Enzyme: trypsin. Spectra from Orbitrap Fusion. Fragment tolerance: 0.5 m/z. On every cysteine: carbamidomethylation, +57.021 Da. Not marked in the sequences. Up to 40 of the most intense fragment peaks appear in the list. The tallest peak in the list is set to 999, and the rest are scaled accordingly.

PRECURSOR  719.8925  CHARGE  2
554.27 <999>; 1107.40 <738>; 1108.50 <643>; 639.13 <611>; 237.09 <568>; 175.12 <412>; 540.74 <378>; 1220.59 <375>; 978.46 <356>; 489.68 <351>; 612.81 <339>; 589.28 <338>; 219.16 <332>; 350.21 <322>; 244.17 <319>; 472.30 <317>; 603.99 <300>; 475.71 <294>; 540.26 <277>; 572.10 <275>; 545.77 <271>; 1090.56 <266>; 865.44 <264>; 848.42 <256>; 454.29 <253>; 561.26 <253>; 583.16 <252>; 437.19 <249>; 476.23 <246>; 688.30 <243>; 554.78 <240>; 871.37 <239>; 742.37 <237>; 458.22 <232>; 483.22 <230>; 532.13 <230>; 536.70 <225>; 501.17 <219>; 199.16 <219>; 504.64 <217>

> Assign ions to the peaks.
y2 = 219.16 | b2 = 237.09 | b3 = 350.21 | b7 = 865.44 | b8 = 978.46 | b8²⁺ = 489.68 | b9 = 1107.40 | b9²⁺ = 554.27 | b10 = 1220.59 | b5-H2O = 589.28 | b7-NH3 = 848.42 | b9-NH3 = 1090.56 | b9 isotope = 1108.50

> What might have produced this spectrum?
VHLKEEELEIIS
Chance of being right: 99%

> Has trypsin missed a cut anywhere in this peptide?
1 missed: after K4.